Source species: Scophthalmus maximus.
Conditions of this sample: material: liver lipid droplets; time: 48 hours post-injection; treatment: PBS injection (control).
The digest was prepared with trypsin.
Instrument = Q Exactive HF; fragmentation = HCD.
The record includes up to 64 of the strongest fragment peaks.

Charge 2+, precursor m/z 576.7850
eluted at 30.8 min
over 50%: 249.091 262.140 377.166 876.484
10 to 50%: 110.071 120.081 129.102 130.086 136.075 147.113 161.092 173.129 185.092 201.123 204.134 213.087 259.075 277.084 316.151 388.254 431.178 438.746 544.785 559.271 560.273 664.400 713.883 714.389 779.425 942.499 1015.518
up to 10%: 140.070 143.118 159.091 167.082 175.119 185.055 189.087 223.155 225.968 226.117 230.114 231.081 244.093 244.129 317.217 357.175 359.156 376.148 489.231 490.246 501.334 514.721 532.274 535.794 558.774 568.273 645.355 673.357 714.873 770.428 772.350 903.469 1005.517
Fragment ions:
y1-H2O 129.102
y1-NH3 130.086
imm. Y 136.075
y1 147.113
y2 204.134
b2-CH4SO 213.087
a2 249.091
b2-H2O 259.075
b2 277.084
y3 317.217
internal PDY 376.148
y4 388.254
y8^2+ 438.746
internal PDYL 489.231
y5 501.334
prec-CH4SO^2+ 544.785
internal PDYLA 560.273
prec-NH3^2+ 568.273
y6 664.400
internal PDYLAL 673.357
b7-CH4SO 772.350
y7 779.425
y8 876.484
y9 1005.517
Rank 1: M(ox)EPDYLALGK [0.99]
PTMs: oxidation on M1; Formula: C51H81N11O17S; Mass error: +1.9 ppm; Intensity explained: 47%; Backbone bonds with an ion: 9 of 9; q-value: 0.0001; Order not fixed by the main ion series: none